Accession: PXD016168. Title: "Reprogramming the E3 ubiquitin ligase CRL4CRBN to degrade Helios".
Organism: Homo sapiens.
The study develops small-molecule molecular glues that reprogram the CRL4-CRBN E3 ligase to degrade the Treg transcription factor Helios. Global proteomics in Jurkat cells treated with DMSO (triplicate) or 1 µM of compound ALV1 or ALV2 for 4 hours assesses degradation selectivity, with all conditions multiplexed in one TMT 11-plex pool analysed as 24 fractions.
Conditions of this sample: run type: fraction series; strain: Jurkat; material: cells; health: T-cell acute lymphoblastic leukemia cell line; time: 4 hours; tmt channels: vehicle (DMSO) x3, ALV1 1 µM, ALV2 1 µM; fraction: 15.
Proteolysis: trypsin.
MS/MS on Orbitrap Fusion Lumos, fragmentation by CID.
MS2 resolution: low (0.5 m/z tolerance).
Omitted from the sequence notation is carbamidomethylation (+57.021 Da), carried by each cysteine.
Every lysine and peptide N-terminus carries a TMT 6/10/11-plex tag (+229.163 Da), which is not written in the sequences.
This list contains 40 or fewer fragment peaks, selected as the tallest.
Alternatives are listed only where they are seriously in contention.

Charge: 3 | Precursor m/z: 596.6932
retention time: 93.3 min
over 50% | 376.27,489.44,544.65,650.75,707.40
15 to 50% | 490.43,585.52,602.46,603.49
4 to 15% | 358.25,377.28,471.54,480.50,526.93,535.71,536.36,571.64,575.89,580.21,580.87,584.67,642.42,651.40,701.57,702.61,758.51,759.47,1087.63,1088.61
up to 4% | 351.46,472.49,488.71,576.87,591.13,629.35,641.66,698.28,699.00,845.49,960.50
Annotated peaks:
mz,ion
376.27,y1
489.44,y2
602.46,y3
701.57,y4
351.46,y4++
580.21,y8++
358.25,b1
629.35,b4
758.51,b5
845.49,b6
480.50,b7++
1087.63,b8
544.65,b8++
650.75,b10++
707.40,b11++
571.64,y8-H2O++
377.28,y1 isotope
490.43,y2 isotope
759.47,b5 isotope
Proposed peptide: QLGTESNQVLIK (prob. 0.99)
PTMs: only the fixed ones; Calculated mass: 1787.0558 Da; Mass error: +1.1 ppm; Backbone bonds with an ion: 9 of 11; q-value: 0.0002; Protein's organism: Homo sapiens; Neutral mass: 1787.058 Da